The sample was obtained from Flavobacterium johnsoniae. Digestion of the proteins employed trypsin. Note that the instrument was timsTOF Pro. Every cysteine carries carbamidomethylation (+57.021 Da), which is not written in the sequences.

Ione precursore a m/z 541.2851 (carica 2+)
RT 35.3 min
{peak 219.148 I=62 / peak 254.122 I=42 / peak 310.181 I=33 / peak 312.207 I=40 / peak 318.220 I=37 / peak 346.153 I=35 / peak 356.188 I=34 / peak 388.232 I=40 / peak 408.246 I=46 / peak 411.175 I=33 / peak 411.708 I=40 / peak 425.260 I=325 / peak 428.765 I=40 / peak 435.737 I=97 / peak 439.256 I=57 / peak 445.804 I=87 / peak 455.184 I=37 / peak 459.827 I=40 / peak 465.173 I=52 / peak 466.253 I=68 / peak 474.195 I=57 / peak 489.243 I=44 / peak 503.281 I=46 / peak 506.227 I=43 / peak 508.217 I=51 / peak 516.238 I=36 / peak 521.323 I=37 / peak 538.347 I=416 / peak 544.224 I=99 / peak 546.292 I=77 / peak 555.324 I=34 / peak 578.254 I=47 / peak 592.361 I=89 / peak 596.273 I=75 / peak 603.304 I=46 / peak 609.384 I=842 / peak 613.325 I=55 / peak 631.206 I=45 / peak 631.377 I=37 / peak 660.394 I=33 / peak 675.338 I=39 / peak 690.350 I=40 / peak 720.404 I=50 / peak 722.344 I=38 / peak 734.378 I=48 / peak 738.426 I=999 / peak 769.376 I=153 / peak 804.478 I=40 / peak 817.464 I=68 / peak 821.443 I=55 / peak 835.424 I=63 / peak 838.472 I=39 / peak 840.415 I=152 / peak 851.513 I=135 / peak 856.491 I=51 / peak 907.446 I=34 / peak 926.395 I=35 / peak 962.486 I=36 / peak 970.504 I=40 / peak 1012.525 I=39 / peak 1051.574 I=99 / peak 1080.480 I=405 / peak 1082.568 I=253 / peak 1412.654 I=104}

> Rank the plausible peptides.
DDLEALLHR (99%)

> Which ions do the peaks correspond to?
425.260 → y(3)
455.184 → b(4)-H2O
521.323 → y(4)-NH3
538.347 → y(4)
544.224 → b(5)
592.361 → y(5)-NH3
609.384 → y(5)
738.426 → y(6)
851.513 → y(7)
907.446 → b(8)

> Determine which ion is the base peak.
The ion y(6) accounts for m/z 738.426: the last 6 residues (EALLHR), charge 1+.

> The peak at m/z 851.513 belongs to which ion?
That's y(7) at m/z 851.513, in other words the last 7 residues (LEALLHR), charge 1+.